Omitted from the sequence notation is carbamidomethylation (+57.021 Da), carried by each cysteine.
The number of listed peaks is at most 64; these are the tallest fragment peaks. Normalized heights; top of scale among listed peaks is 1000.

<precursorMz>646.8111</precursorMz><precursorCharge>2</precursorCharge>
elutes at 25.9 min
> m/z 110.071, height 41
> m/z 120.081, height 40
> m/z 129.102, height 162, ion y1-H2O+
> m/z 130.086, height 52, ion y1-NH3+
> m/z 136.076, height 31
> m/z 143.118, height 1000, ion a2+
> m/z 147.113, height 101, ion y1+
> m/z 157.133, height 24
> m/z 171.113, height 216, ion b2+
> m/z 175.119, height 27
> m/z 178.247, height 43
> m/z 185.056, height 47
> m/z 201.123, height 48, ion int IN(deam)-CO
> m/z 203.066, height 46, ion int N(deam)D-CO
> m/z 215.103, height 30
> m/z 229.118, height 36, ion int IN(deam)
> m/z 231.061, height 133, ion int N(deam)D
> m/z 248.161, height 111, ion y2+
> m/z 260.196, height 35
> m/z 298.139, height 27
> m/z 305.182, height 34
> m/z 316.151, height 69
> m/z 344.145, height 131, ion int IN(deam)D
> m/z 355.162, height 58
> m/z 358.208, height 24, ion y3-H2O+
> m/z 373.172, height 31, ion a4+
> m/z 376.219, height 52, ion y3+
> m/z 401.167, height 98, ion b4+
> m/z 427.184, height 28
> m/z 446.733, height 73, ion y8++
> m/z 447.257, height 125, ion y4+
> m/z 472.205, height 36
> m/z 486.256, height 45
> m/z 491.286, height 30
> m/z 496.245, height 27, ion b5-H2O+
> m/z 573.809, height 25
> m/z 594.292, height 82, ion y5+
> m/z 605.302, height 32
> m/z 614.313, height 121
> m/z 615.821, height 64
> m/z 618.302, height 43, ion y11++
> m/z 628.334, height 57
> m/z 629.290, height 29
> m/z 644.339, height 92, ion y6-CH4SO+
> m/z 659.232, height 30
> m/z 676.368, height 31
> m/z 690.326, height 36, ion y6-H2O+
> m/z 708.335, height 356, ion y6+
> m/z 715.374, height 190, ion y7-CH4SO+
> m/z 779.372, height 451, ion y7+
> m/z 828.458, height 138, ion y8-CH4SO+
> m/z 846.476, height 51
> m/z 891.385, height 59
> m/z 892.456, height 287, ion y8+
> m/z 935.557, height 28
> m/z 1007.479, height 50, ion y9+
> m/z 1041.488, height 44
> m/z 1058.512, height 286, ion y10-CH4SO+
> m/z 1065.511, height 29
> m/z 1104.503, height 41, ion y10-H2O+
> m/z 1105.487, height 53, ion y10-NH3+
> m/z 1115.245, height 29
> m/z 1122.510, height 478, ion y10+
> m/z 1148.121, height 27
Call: GIN(deam)DLANM(ox)AQTK
Match confidence: confident
Molecular formula: C52H89N15O21S
Calculated mass: 1291.6078 Da
Intensity explained: 80%
Order taken from the database: none

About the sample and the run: The sample was taken from Prevotella intermedia ATCC 25611 = DSM 20706. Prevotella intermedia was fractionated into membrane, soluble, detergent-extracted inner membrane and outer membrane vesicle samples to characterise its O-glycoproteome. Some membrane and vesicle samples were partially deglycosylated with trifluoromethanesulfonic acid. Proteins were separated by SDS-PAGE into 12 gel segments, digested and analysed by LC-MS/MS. Experimental condition: strain: ATCC 25611. Digest: trypsin. The spectra were recorded on Orbitrap Fusion Lumos.